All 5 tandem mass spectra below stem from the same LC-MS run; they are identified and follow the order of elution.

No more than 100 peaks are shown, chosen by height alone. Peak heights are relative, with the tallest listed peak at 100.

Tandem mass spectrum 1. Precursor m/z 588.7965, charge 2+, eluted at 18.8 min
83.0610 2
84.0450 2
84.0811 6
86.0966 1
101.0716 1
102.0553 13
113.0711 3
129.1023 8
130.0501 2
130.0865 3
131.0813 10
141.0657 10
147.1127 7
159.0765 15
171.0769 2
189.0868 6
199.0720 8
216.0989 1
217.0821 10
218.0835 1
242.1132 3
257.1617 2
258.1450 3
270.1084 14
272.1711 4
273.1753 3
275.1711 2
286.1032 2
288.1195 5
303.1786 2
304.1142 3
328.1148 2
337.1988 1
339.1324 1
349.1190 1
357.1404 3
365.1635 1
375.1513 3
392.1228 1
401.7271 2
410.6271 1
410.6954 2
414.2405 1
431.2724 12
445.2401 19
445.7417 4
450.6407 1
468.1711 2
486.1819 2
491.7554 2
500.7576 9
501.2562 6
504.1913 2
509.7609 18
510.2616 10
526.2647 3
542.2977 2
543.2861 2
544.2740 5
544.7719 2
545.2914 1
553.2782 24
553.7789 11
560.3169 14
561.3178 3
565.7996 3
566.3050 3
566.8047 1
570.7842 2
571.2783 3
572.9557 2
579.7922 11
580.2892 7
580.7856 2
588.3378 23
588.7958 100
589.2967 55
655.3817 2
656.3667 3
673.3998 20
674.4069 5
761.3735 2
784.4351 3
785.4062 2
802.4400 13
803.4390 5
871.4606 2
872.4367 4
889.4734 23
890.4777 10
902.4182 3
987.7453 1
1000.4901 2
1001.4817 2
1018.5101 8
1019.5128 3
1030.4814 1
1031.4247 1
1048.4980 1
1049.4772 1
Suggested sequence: ASESELERQK (confident, 99%)
Molecular formula: C47H81N15O20; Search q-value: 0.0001; Stretches of unproven order: none
Fragment matches: 147.1127 -> y1; 275.1711 -> y2; 431.2724 -> y3; 560.3169 -> y4; 673.3998 -> y5; 337.1988 -> y5^2+; 802.4400 -> y6; 401.7271 -> y6^2+; 889.4734 -> y7; 445.2401 -> y7^2+; 1018.5101 -> y8; 509.7609 -> y8^2+; 553.2782 -> y9^2+; 159.0765 -> b2; 288.1195 -> b3; 375.1513 -> b4; 504.1913 -> b5; 902.4182 -> b8; 1030.4814 -> b9; 129.1023 -> y1-H2O; 130.0865 -> y1-NH3; 257.1617 -> y2-H2O; 258.1450 -> y2-NH3; 543.2861 -> y4-NH3; 655.3817 -> y5-H2O; 656.3667 -> y5-NH3; 784.4351 -> y6-H2O; 871.4606 -> y7-H2O; 500.7576 -> y8-H2O^2+; 544.2740 -> y9-H2O^2+; 141.0657 -> b2-H2O; 270.1084 -> b3-H2O; 357.1404 -> b4-H2O; 486.1819 -> b5-H2O; 131.0813 -> a2; 579.7922 -> precursor-H2O^2+; 588.7958 -> precursor^2+; 189.0868 -> internal SE-CO; 199.0720 -> internal SE-H2O; 217.0821 -> internal SE; 286.1032 -> internal SES-H2O; 304.1142 -> internal SES; 84.0450 -> Imm-E-H2O; 84.0811 -> Imm-K-NH3; 86.0966 -> Imm-L/I; 101.0716 -> Imm-Q; 102.0553 -> Imm-E; 218.0835 -> internal SE M+1; 445.7417 -> y7^2+ M+1; 501.2562 -> y8-H2O^2+ M+1; 510.2616 -> y8^2+ M+1; 544.7719 -> y9-H2O^2+ M+1; 553.7789 -> y9^2+ M+1; 561.3178 -> y4 M+1; 580.2892 -> precursor-H2O^2+ M+1; 580.7856 -> precursor-H2O^2+ M+2; 589.2967 -> precursor^2+ M+1; 674.4069 -> y5 M+1; 803.4390 -> y6 M+1; 890.4777 -> y7 M+1; 1019.5128 -> y8 M+1

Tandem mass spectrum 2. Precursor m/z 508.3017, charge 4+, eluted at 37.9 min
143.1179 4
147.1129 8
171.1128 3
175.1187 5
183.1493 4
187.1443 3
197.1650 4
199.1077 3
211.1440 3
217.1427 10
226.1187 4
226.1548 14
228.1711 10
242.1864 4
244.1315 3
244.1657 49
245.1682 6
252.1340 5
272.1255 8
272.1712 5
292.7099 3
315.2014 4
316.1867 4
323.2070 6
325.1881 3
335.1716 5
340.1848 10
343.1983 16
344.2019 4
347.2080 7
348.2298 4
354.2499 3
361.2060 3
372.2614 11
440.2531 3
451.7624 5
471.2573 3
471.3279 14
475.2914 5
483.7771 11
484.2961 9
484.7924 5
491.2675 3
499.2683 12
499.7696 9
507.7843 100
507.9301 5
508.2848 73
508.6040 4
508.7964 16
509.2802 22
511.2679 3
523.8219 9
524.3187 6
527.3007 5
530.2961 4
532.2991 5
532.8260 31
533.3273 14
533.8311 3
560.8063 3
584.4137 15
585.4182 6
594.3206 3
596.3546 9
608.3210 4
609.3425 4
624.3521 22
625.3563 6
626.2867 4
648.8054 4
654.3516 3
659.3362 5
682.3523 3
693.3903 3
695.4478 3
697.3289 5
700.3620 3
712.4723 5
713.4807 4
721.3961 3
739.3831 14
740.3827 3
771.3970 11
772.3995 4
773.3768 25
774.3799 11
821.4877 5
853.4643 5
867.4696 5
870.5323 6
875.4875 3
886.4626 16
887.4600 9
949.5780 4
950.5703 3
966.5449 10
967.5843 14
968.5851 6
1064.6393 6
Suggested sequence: VKDPPKGMIPPGTQLVKPK (confident, 99%)
Molecular formula: C93H160N24O24S; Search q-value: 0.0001; Stretches of unproven order: V1-K2, P5-M8
Fragment matches: 147.1129 -> y1; 244.1657 -> y2; 372.2614 -> y3; 471.3279 -> y4; 584.4137 -> y5; 292.7099 -> y5^2+; 712.4723 -> y6; 870.5323 -> y8; 967.5843 -> y9; 484.2961 -> y9^2+; 323.2070 -> y9^3+; 1064.6393 -> y10; 532.8260 -> y10^2+; 228.1711 -> b2; 343.1983 -> b3; 440.2531 -> b4; 853.4643 -> b8; 966.5449 -> b9; 483.7771 -> b9^2+; 532.2991 -> b10^2+; 609.3425 -> b12^2+; 596.3546 -> b17^3+; 226.1548 -> y2-H2O; 354.2499 -> y3-H2O; 695.4478 -> y6-NH3; 348.2298 -> y6-NH3^2+; 949.5780 -> y9-H2O; 475.2914 -> y9-H2O^2+; 523.8219 -> y10-H2O^2+; 211.1440 -> b2-NH3; 325.1881 -> b3-H2O; 315.2014 -> a3; 244.1315 -> internal KD; 252.1340 -> internal PPG; 511.2679 -> internal PPKGM; 527.3007 -> internal PKGMI; 594.3206 -> internal PPGTQL; 624.3521 -> internal PPKGMI; 245.1682 -> y2 M+1; 344.2019 -> b3 M+1; 524.3187 -> y10-H2O^2+ M+1; 533.3273 -> y10^2+ M+1; 533.8311 -> y10^2+ M+2; 585.4182 -> y5 M+1; 625.3563 -> internal PPKGMI M+1; 713.4807 -> y6 M+1; 968.5851 -> y9 M+1
Further peaks fit a co-eluting peptide: KLNESQAPK/2 at m/z 507.78, with 242.1864 -> b2; 530.2961 -> y5; 659.3362 -> y6; 700.3620 -> b6; 771.3970 -> b7; 773.3768 -> y7; 886.4626 -> y8

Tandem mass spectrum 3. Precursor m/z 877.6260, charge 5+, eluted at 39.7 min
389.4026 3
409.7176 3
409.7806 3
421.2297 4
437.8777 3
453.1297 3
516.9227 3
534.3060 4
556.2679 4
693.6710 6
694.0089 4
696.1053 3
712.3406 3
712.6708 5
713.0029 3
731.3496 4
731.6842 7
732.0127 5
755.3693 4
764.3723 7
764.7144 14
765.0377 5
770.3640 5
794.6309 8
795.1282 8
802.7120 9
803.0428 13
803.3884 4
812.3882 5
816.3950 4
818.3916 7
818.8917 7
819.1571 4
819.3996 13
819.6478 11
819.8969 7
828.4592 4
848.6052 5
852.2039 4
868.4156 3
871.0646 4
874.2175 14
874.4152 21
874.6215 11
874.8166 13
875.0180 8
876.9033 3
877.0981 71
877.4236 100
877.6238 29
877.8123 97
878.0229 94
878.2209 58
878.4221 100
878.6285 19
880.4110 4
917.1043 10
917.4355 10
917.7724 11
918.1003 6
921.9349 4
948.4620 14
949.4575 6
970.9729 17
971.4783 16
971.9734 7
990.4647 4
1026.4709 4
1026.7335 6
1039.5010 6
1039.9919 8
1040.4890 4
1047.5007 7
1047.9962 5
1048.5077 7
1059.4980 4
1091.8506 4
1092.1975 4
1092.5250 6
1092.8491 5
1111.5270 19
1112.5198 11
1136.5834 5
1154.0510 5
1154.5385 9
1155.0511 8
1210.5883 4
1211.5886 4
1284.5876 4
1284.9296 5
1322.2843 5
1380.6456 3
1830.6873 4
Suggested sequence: APEYLHRFYGRNSSYVHGGVDASGKPQEAVYGQNDIHHK (probable, 90%)
Molecular formula: C194H283N59O59; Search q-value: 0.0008; Stretches of unproven order: A1-V16, A22-G24, P26-A29, G32-D35, H37-K39
Fragment matches: 421.2297 -> y3; 534.3060 -> y4; 948.4620 -> y8; 1111.5270 -> y9; 556.2679 -> y9^2+; 1210.5883 -> y10; 818.3916 -> y14^2+; 1047.5007 -> y19^2+; 731.6842 -> y20^3+; 1154.0510 -> y22^2+; 970.9729 -> b16^2+; 1039.5010 -> b17^2+; 712.3406 -> b18^3+; 731.3496 -> b19^3+; 764.3723 -> b20^3+; 802.7120 -> b21^3+; 874.4152 -> b24^3+; 917.1043 -> b25^3+; 1091.8506 -> b30^3+; 1059.4980 -> b18-NH3^2+; 874.2175 -> precursor-NH3^5+; 877.6238 -> precursor^5+; 712.6708 -> b18^3+ M+1; 713.0029 -> b18^3+ M+2; 732.0127 -> y20^3+ M+1; 803.0428 -> b21^3+ M+1; 818.8917 -> y14^2+ M+1; 819.3996 -> y14^2+ M+2; 819.8969 -> y14^2+ M+3; 917.4355 -> b25^3+ M+1; 917.7724 -> b25^3+ M+2; 918.1003 -> b25^3+ M+3; 949.4575 -> y8 M+1; 971.4783 -> b16^2+ M+1; 971.9734 -> b16^2+ M+2; 1047.9962 -> y19^2+ M+1; 1211.5886 -> y10 M+1

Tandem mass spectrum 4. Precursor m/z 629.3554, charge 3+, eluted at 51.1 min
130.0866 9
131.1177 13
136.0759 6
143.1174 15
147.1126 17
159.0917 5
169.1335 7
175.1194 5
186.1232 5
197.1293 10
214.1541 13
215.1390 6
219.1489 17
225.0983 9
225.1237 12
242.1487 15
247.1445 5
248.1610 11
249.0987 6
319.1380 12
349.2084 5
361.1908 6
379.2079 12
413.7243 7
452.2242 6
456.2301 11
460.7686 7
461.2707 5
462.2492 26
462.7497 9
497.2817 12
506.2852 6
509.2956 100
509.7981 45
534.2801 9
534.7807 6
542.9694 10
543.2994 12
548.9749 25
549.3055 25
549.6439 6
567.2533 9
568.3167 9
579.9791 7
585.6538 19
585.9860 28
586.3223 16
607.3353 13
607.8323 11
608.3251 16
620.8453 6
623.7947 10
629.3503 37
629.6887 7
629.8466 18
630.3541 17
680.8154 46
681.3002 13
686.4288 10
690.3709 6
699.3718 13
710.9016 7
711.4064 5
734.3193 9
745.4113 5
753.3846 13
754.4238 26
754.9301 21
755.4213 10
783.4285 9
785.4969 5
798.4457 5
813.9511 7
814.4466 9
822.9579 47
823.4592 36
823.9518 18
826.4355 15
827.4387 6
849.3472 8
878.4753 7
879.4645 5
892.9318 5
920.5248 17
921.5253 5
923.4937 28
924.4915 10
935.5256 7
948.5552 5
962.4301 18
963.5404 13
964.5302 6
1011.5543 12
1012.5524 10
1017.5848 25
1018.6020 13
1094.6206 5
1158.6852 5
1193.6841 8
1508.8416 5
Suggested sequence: IQHSNIVTLREVFTTK (confident, 99%)
Molecular formula: C84H140N24O25; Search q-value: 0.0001; Stretches of unproven order: I1-Q2, N5-I6, L9-F13
Fragment matches: 147.1126 -> y1; 248.1610 -> y2; 349.2084 -> y3; 497.2817 -> y8^2+; 1094.6206 -> y9; 1193.6841 -> y10; 710.9016 -> y12^2+; 754.4238 -> y13^2+; 822.9579 -> y14^2+; 548.9749 -> y14^3+; 242.1487 -> b2; 379.2079 -> b3; 130.0866 -> y1-NH3; 745.4113 -> y13-H2O^2+; 813.9511 -> y14-H2O^2+; 814.4466 -> y14-NH3^2+; 878.4753 -> y15-NH3^2+; 225.1237 -> b2-NH3; 361.1908 -> b3-H2O; 214.1541 -> a2; 629.3503 -> precursor^3+; 452.2242 -> internal HSNI; 549.3055 -> y14^3+ M+1; 549.6439 -> y14^3+ M+2; 629.6887 -> precursor^3+ M+1; 711.4064 -> y12^2+ M+1; 754.9301 -> y13^2+ M+1; 823.4592 -> y14^2+ M+1

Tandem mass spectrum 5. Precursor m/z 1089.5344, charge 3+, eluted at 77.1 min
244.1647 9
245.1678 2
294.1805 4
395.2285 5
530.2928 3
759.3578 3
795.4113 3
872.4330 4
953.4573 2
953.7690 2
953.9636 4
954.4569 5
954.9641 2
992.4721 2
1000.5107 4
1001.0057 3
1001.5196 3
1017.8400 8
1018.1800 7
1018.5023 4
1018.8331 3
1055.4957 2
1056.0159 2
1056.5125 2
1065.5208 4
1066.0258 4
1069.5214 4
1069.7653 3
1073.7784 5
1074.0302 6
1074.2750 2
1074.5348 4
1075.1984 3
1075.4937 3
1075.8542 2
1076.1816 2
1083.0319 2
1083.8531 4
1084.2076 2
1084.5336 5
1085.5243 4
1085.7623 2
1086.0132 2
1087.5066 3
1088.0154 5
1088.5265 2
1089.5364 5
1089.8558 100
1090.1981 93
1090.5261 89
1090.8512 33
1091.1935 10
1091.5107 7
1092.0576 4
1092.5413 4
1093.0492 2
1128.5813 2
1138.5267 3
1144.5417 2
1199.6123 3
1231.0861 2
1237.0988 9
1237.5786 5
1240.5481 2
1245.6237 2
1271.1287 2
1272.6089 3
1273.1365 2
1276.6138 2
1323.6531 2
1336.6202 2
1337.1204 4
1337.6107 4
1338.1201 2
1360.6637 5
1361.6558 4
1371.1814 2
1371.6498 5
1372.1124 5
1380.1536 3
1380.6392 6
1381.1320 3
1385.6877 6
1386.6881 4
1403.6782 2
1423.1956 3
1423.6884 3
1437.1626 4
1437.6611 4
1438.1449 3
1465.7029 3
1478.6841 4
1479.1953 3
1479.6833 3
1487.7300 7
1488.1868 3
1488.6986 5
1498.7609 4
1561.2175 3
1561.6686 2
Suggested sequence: TDTLFVLPSRDDATPVRDEPMDAESITFK (probable, 90%)
Molecular formula: C142H224N36O50S; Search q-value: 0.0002; Stretches of unproven order: T1-D11, A13-D18, P20-D22, A23-E24, F28-K29
Fragment matches: 294.1805 -> y2; 395.2285 -> y3; 795.4113 -> y7; 1138.5267 -> y10; 953.9636 -> y17^2+; 1245.6237 -> b11; 1360.6637 -> b12; 1000.5107 -> b18^2+; 1336.6202 -> b24^2+; 1380.1536 -> b25^2+; 1056.0159 -> b19-H2O^2+; 1371.6498 -> b25-NH3^2+; 1478.6841 -> b27-NH3^2+; 1083.8531 -> precursor-NH3^3+; 1089.5364 -> precursor^3+; 954.4569 -> y17^2+ M+1; 954.9641 -> y17^2+ M+2; 1001.0057 -> b18^2+ M+1; 1056.5125 -> b19-H2O^2+ M+1; 1337.1204 -> b24^2+ M+1; 1337.6107 -> b24^2+ M+2; 1338.1201 -> b24^2+ M+3; 1361.6558 -> b12 M+1; 1479.1953 -> b27-NH3^2+ M+1

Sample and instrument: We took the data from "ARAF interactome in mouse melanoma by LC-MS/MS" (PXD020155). This sample is of Mus musculus origin. Conditions of this sample: strain: NRAS-mutated mouse melanoma cells; material: cultured melanoma cells; medium: HAM F-12 with 10% fetal bovine serum; extract: anti-ARAF immunoprecipitation, on-bead tryptic digest. Cleavage enzyme: trypsin. Instrument: Q Exactive HF-X, HCD.